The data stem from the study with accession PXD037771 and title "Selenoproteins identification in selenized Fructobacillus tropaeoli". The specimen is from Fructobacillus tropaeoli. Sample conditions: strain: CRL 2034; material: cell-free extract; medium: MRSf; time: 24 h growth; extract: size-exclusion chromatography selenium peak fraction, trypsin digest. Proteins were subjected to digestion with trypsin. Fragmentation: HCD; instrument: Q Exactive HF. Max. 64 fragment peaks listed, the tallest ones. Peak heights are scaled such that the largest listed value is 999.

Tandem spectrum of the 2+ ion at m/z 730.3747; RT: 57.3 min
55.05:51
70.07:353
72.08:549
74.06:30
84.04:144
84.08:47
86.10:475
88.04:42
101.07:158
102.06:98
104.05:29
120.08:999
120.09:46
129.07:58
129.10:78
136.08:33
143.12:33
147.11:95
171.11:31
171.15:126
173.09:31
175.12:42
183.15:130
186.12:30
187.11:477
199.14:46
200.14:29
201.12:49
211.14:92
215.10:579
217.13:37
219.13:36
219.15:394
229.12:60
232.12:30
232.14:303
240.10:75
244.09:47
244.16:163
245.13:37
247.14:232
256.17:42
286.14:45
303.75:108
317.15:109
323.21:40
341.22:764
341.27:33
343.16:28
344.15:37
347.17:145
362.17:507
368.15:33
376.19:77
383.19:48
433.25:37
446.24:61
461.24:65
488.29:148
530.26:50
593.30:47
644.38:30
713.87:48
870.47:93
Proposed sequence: DVFVEPEGVFPPK (99%)
Elemental formula: C70H102N14O20
Cleavages seen: 9 of 12
Neutral mass: 1458.735 Da
Stretches of unproven order: D1-V2, P6-E7, G8-V9
Marked peaks:
- 70.07: immonium P
- 72.08: immonium V
- 84.04: immonium E-H2O
- 84.08: immonium K-NH3
- 88.04: a1
- 102.06: immonium E
- 120.08: immonium F
- 129.10: y1-H2O
- 147.11: y1
- 187.11: a2
- 201.12: VE-CO internal
- 215.10: b2
- 217.13: FP-CO internal
- 219.15: VF-CO internal
- 229.12: VE internal
- 244.16: y2
- 245.13: FP internal
- 247.14: VF internal
- 286.14: EGV internal
- 323.21: y3-H2O
- 341.22: y3
- 362.17: b3
- 376.19: FVE internal
- 383.19: PEGV internal
- 433.25: a4
- 461.24: b4
- 488.29: y4
- 530.26: PEGVF internal
- 644.38: y6
- 870.47: y8